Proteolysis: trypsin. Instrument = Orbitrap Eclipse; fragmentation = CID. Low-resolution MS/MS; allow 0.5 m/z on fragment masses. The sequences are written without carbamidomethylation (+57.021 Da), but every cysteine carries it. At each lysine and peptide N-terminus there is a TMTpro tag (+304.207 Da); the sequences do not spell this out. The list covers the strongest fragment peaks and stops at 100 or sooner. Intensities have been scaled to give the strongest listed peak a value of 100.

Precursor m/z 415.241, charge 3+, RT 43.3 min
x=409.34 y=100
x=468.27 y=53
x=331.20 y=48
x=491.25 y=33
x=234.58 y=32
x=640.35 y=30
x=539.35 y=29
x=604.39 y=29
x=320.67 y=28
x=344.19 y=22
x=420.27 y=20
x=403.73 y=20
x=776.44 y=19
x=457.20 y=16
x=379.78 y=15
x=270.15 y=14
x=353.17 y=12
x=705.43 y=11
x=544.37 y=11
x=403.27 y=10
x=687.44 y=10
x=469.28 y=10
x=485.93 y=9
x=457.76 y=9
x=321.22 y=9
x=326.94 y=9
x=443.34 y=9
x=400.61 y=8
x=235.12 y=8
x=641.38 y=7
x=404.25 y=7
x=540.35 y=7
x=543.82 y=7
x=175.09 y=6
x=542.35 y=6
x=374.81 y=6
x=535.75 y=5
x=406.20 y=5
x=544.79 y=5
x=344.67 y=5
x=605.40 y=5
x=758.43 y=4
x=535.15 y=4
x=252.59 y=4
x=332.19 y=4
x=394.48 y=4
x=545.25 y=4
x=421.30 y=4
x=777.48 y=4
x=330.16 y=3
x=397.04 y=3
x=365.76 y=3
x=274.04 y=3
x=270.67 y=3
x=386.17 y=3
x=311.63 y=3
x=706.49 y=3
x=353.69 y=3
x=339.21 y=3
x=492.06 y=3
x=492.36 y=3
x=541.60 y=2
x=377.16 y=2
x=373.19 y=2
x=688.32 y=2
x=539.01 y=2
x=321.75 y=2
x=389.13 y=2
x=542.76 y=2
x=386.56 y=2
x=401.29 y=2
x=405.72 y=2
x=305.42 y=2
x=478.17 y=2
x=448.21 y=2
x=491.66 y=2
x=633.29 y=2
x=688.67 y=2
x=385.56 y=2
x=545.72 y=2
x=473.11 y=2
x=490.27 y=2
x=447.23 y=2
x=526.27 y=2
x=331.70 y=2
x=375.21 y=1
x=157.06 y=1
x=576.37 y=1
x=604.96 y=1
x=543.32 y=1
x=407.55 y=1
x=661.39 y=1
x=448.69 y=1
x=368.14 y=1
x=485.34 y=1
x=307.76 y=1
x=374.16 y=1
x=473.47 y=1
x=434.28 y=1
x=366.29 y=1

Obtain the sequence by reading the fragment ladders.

The neutral mass of the precursor (m/z 415.241, 3+) is 1242.701 Da.

y series (read from the C-terminus; start 19.018, water plus a proton):
y1 175.09: +156.07 = R
y ion 331.20: +156.11 = maybe R, or G + V; order not shown
y ion 468.27: +137.07 = H
y ion 539.35: +71.08 = A
y ion 640.35: +101.00 = T
MH+ minus the last y ion: 603.36 = maybe L/I + W, after taking off the terminal +304.21; order not shown

Series: b; read from: N-terminus; start: a proton (1.007):
b1 420.27: +419.26 = D with the terminal +304.21
b2 491.25: +70.98 = A
b3 604.39: +113.14 = L/I
b4 705.43: +101.04 = T
b5 776.44: +71.01 = A

These steps get as far as DALTAH[156.11 Da]R, leaving the gaps open. I and L are not distinguished.

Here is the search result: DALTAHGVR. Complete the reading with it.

The gap of 156.11 is GV, calculated 156.090.
Calculated mass 1242.701 Da; observed 1242.701 Da.

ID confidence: near certain, 99%
Assigned peaks:
175.09  y1
234.58  y4(2+)
270.15  y5(2+)
320.67  y6(2+)
331.20  y3
344.19  b4-18(2+)
353.17  b4(2+)
379.78  b5-18(2+)
403.73  y8-18(2+)
409.34  p-18(3+)
420.27  b1
421.30  b1 M+1
457.20  b6(2+)
468.27  y4
469.28  y4 M+1
485.93  b7(2+)
491.25  b2
539.35  y5
540.35  y5 M+1
604.39  b3
640.35  y6
641.38  y6 M+1
687.44  b4-18
688.32  b4-18 M+1
705.43  b4
706.49  b4 M+1
758.43  b5-18
776.44  b5
777.48  b5 M+1